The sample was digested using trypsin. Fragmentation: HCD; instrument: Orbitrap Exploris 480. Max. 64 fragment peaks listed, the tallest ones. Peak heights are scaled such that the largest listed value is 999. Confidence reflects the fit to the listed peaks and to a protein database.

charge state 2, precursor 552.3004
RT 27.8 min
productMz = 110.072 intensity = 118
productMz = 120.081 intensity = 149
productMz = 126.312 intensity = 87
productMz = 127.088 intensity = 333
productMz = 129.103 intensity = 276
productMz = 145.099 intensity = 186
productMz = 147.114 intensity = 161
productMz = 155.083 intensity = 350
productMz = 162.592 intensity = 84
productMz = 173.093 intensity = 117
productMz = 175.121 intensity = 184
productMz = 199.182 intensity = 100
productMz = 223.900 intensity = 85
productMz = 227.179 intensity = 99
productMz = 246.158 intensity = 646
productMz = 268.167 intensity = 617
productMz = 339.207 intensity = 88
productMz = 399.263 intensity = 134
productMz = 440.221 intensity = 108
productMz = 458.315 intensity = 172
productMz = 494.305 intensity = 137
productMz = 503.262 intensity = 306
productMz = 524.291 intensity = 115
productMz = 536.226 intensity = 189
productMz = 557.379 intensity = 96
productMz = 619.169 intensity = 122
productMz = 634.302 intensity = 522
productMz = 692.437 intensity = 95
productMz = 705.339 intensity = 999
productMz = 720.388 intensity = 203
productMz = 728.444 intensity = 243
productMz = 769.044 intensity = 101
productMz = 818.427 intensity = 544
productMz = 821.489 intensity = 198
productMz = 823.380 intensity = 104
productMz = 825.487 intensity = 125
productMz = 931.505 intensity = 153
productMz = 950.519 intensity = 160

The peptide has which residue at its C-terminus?
R, arginine.

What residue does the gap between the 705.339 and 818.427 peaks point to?
A residue mass of 113.084, that of leucine or isoleucine (L/I), matches the observed gap of 113.088.

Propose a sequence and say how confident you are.
ATLLAMAADAR (very strong, 99%)

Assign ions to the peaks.
145.10: a2 | 155.08: b2-H2O | 173.09: b2 | 175.12: y1 | 199.18: int. LL-CO | 227.18: int. LL | 246.16: y2 | 268.17: b3-H2O | 399.26: b4 | 503.26: y5 | 634.30: y6 | 705.34: y7 | 818.43: y8 | 931.51: y9

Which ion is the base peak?
That peak, m/z 705.339, is y7: the last 7 residues (AMAADAR), charge 1+.